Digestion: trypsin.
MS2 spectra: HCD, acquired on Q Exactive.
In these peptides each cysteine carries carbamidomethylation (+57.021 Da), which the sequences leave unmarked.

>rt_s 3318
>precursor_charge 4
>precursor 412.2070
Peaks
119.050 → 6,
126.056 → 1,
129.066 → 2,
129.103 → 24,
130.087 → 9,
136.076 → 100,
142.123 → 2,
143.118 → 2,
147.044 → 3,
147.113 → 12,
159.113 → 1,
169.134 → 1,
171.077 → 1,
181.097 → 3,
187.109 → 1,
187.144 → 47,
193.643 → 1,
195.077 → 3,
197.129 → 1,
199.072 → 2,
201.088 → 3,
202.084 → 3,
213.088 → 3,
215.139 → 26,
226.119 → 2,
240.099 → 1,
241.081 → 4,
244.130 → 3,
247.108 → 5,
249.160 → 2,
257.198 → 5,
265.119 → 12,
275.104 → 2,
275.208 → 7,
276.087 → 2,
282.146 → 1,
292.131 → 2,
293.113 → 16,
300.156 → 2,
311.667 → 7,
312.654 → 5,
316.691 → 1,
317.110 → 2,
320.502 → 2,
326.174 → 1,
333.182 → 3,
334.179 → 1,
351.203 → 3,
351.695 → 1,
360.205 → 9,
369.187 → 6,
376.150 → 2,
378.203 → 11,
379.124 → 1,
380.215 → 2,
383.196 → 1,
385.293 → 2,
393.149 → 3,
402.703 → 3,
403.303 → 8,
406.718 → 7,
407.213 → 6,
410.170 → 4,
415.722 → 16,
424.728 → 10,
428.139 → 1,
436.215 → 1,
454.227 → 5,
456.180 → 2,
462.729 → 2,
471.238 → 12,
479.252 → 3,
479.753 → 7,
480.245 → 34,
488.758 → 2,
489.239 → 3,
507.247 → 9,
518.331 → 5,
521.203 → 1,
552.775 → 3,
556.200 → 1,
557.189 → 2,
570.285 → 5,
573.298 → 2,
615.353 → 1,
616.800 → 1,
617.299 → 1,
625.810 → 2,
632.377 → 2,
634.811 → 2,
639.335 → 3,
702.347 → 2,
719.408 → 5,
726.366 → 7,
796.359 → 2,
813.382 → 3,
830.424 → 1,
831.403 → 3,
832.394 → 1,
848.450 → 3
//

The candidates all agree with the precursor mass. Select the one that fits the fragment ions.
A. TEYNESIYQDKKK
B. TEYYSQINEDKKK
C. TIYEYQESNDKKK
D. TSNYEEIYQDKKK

Answer: C (TIYEYQESNDKKK).

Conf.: 0.99
Assigned peaks: y1-H2O (129.103), y1-NH3 (130.087), immonium Y (136.076), y1 (147.113), a2 (187.144), y3-NH3²⁺ (193.643), b2-H2O (197.129), int. SN (202.084), b2 (215.139), int. DK (244.130), y2-H2O (257.198), int. YE-CO (265.119), int. YE-H2O (275.104), y2 (275.208), int. YQ (292.131), int. YE (293.113), y5²⁺ (316.691), int. SND (317.110), y8³⁺ (326.174), y6-H2O²⁺ (351.203), y6-NH3²⁺ (351.695), y6²⁺ (360.205), b3 (378.203), y3-H2O (385.293), y3 (403.303), y7-H2O²⁺ (415.722), y7²⁺ (424.728), int. YEY (456.180), a4 (479.252), y8-H2O²⁺ (479.753), y8-NH3²⁺ (480.245), y8²⁺ (488.758), b4-H2O (489.239), b4 (507.247), y4 (518.331), y9²⁺ (570.285), y5-NH3 (615.353), y10-H2O²⁺ (625.810), y5 (632.377), y10²⁺ (634.811), y6 (719.408), y7 (848.450)